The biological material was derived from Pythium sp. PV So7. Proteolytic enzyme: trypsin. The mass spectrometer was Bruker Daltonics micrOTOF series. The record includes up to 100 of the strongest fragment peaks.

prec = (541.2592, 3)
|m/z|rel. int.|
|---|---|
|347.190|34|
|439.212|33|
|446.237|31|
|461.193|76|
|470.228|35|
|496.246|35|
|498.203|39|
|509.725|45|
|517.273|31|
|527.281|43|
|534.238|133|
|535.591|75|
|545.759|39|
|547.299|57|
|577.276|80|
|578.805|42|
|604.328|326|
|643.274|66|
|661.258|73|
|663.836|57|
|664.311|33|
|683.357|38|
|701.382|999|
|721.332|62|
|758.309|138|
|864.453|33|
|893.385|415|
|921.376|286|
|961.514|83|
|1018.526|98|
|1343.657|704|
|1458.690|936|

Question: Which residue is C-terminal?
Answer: Lysine, i.e. K.

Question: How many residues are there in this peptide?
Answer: 15 residues in total.

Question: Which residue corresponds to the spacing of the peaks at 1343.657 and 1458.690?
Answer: The two peaks differ by 115.033; this matches aspartate (D), residue mass 115.027.

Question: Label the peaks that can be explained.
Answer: 347.19 (y3+); 461.19 (b8++); 509.73 (b9++); 547.30 (y5+); 604.33 (y6+); 661.26 (b6+); 701.38 (y7+); 721.33 (y14-NH3++); 758.31 (b7+); 864.45 (y8+); 893.39 (a8+); 921.38 (b8+); 961.51 (y9+); 1018.53 (y10+); 1343.66 (y13+); 1458.69 (y14+)

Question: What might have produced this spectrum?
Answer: YDSTHGPYPGTVEAK
P(correct): 99%